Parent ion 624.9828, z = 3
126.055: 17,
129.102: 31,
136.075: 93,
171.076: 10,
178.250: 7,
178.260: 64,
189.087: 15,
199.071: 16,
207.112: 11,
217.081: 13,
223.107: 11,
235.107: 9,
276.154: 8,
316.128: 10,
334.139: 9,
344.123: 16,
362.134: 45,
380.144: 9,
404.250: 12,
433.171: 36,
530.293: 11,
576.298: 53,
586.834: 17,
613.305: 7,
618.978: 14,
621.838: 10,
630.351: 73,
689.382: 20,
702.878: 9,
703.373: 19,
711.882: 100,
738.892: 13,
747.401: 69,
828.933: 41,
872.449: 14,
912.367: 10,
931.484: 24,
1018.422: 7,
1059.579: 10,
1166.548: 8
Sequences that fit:
- ESYAYSLKNQIGDKEK - 99%
Bond coverage: 12 of 15 | Order not shown by the fragments: N9-Q10, G12-D13, E15-K16
Assignments: 129.102 -> y1-18, 136.075 -> imm. Y, 189.087 -> a2, 199.071 -> b2-18, 207.112 -> int YA-28, 217.081 -> b2, 235.107 -> int YA, 276.154 -> y2, 362.134 -> b3-18, 380.144 -> b3, 404.250 -> y3, 433.171 -> b4-18, 530.293 -> y9^2, 576.298 -> y5, 586.834 -> y10^2, 618.978 -> parent-18^3, 621.838 -> y11-17^2, 630.351 -> y11^2, 689.382 -> y6, 702.878 -> y12-18^2, 703.373 -> y12-17^2, 711.882 -> y12^2, 738.892 -> y13-17^2, 747.401 -> y13^2, 828.933 -> y14^2, 872.449 -> y15^2, 931.484 -> y8, 1059.579 -> y9, 1166.548 -> b10-18

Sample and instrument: Origin (species): Homo sapiens. The sample: material: brain tumor tissue; clinical group: medulloblastoma; extract: HLA class II immunoprecipitation (Tü39 and L243). Digestion enzyme: none used. These are HCD spectra acquired on Orbitrap Fusion Lumos.